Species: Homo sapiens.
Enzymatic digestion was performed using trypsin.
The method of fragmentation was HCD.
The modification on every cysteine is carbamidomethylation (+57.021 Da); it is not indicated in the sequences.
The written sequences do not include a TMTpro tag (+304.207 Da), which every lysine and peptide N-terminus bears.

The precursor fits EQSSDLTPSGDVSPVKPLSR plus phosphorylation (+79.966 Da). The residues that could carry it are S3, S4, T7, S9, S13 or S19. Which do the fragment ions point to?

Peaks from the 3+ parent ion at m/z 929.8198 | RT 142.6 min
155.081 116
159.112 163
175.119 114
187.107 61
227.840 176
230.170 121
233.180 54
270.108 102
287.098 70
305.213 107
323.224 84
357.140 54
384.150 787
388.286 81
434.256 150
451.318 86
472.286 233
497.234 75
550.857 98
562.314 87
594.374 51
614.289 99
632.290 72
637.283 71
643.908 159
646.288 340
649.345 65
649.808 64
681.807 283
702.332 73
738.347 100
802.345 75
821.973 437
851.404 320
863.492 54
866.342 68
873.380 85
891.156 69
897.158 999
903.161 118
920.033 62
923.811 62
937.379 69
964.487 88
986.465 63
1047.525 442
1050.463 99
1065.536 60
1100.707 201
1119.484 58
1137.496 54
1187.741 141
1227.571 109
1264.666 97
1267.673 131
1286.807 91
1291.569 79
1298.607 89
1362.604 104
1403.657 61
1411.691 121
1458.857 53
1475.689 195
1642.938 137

Agreement with y13 2+ at 821.973 and y13 at 1642.938 is found for T7 but not for S9. Localization to T7 is in line with b5 at 851.404 and b6 at 964.487; localization to S4 is not. Evidence: b3 at 649.345, b5 at 851.404 and b6 at 964.487. Fits T7. Does not fit S3. With the modification at T7, the peptide reads EQSSDLT[Phospho]PSGDVSPVKPLSR.

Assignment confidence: 99%
Peak assignments: 159.112 = internal VS-CO; 175.119 = y1; 187.107 = internal VS; 305.213 = intact tag; 357.140 = internal PSGD; 434.256 = b1; 472.286 = y4; 550.857 = y7 2+; 562.314 = b2; 594.374 = y8 2+; 643.908 = y9 2+; 649.345 = b3; 821.973 = y13 2+; 851.404 = b5; 863.492 = y14-H3PO4 2+; 897.158 = p-H3PO4 3+; 920.033 = y15-H3PO4 2+; 923.811 = p-H2O 3+; 964.487 = b6; 1047.525 = b7-H3PO4; 1100.707 = y7; 1187.741 = y8; 1286.807 = y9; 1403.657 = b11-H3PO4; 1458.857 = y11; 1642.938 = y13